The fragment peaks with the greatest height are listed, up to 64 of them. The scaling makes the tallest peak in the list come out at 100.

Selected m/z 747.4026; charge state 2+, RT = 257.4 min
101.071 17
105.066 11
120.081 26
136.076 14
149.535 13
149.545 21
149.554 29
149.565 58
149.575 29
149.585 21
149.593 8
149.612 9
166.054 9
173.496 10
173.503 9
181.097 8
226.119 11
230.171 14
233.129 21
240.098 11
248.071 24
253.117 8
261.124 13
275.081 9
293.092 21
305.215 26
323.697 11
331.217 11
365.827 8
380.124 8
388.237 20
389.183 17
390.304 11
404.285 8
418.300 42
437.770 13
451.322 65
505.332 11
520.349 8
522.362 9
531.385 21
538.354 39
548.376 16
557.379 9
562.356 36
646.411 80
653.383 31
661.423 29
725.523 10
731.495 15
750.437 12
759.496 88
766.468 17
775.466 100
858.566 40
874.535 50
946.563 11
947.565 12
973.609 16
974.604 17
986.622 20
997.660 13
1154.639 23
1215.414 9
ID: [+304.2071]-LLDLVQQSC[+57.0215]N
Posterior probability: 99%
Other possibilities: -
Modified residues: a TMTpro tag on the N-terminus and carbamidomethylation on C9
Chemical formula: C57[13C]7H109N15[15N]2O21S
Explained intensity: 27%
Species: Mus musculus
Specificity: one end was not made by the enzyme
Order taken from the database: C9-N10
Annotated peaks: 101.07 (immonium Q) | 275.08 (y2-H2O) | 293.09 (y2) | 305.22 (whole tag) | 380.12 (y3) | 390.30 (a1) | 418.30 (b1) | 531.39 (b2) | 646.41 (b3) | 759.50 (b4) | 858.57 (b5) | 986.62 (b6)

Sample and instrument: Organism of origin: Mus musculus. Enzyme: trypsin. Acquisition: HCD on Orbitrap Fusion.